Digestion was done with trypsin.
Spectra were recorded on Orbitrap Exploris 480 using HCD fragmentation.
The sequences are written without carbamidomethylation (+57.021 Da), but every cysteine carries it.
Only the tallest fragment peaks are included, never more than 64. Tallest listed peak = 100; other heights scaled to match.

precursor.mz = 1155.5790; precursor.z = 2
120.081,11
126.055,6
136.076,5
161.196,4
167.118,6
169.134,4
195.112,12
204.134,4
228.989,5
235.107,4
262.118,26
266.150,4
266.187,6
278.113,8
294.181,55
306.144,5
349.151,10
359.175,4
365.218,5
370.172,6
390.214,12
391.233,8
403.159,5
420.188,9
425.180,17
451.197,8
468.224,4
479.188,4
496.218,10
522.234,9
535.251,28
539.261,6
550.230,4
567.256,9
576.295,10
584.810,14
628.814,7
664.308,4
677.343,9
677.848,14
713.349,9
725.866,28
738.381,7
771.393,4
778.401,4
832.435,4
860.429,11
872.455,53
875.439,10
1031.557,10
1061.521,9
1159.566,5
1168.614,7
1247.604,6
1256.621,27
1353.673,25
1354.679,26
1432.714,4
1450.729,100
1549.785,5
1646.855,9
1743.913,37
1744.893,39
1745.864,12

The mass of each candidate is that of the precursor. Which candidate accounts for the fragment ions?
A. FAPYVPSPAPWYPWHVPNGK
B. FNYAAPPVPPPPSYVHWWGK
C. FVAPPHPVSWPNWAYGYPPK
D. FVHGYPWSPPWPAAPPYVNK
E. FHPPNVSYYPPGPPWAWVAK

B
The counts of b and y ions that match are 1 for A, 21 for B, 1 for C, 0 for D and 0 for E.

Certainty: 99%
Fragment annotation: 1450.729 is y12, 294.181 is internal-PPV, 872.455 is y15++, 1743.913 is y15, 725.866 is y12++, 1256.621 is y10, 1354.679 is y11 isotope, 262.118 is b2, 1353.673 is y11, 425.180 is b3, 677.848 is y11++ isotope, 390.214 is y3, 195.112 is internal-PP, 120.081 is imm(F), 860.429 is b8, 496.218 is b4, 349.151 is internal-NYA, 576.295 is y4, 713.349 is y5, 567.256 is b5, 677.343 is y11++, 1646.855 is y14, 420.188 is internal-NYAA, 391.233 is internal-PPVP, 278.113 is internal-NY, 628.814 is y10++, 167.118 is internal-PP-CO, 539.261 is a5, 136.076 is imm(Y), 1159.566 is y9, 1549.785 is y13, 365.218 is internal-APPV, 306.144 is internal-YAA, 266.150 is internal-APP, 550.230 is b5-NH3, 204.134 is y2, 468.224 is a4, 235.107 is internal-YA, 832.435 is a8, 1432.714 is y12-H2O, 479.188 is b4-NH3, 664.308 is b6